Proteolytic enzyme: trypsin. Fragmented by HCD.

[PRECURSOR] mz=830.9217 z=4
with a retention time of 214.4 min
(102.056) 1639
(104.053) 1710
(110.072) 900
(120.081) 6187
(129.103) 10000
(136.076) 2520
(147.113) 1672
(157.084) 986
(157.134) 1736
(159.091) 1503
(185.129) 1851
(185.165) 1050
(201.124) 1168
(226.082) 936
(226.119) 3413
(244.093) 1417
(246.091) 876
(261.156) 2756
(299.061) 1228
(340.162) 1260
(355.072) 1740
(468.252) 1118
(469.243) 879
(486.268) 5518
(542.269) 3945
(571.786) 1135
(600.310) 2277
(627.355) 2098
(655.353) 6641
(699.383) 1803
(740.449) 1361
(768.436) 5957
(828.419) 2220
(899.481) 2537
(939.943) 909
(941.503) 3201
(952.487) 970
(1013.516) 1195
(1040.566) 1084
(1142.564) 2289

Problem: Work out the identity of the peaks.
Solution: 147.113 y1 +K; 261.156 y2 +N; 486.268 y4 +PQ; 600.310 y5 +N; 699.383 y6 +V; 828.419 y7 +E; 941.503 y8 +L; 1040.566 y9 +V; 542.269 b5; 655.353 b6 +L; 768.436 b7 +L; 899.481 b8 +M; 1013.516 b9 +N; 1142.564 b10 +E; 571.786 b10²⁺; 129.103 y1-H2O; 469.243 y4-NH3; 627.355 a6; 226.082 int NE-H2O; 226.119 int PQ; 244.093 int NE; 246.091 int MN; 340.162 int NPQ; 102.056 imm E; 104.053 imm M; 120.081 imm F

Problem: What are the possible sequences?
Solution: RGEAQLLMNEFESAKGDFEKVLEVNPQNK (very strong, 99%)